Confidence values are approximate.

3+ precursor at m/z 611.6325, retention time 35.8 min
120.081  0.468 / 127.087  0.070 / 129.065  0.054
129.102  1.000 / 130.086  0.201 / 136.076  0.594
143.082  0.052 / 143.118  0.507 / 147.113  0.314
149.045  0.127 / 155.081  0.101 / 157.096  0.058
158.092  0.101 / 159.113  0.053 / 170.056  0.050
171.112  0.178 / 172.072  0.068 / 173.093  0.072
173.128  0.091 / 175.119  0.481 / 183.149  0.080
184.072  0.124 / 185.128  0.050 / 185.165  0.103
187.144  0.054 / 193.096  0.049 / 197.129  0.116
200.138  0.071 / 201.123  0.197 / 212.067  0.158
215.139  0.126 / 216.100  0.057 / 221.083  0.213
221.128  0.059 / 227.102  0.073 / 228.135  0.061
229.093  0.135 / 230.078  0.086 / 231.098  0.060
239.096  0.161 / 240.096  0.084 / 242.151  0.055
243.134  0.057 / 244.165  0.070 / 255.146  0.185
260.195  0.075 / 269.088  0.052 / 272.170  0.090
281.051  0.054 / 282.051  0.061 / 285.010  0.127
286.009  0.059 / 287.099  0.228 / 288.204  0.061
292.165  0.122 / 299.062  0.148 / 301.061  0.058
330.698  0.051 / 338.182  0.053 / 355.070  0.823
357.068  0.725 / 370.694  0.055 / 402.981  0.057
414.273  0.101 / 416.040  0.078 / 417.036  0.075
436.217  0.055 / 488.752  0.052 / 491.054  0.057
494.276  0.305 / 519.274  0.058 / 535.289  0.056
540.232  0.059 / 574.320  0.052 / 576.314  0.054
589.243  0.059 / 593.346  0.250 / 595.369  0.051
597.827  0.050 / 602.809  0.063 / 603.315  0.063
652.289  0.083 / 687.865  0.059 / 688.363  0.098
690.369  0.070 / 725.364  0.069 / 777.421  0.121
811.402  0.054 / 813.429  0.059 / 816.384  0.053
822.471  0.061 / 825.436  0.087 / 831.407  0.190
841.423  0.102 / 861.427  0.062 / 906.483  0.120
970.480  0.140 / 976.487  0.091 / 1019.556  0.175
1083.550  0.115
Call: NNTEYKLETM[Oxidation]VGVYR, confident, 99%
Mods: oxidation on M10 | Chemical formula: C79H125N21O27S | Mass error: -1.0 ppm | Share of listed intensity explained: 21% | Bond coverage: 10 of 14 | Precursor neutral mass: 1831.876 Da
Peak labels: 136.076 (Y immonium), 158.092 (y1-NH3), 175.119 (y1), 212.067 (b2-NH3), 229.093 (b2), 338.182 (y2), 370.694 (y6^2+), 494.276 (y4), 576.314 (y5-NH3), 593.346 (y5), 687.865 (y11^2+), 688.363 (y11^2+ 13C), 841.423 (y7), 970.480 (y8), 1019.556 (y9-CH4SO), 1083.550 (y9)

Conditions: This sample is of Arabidopsis thaliana origin. The digest was prepared with trypsin. Precursors were fragmented using HCD; instrument: Orbitrap Exploris 480.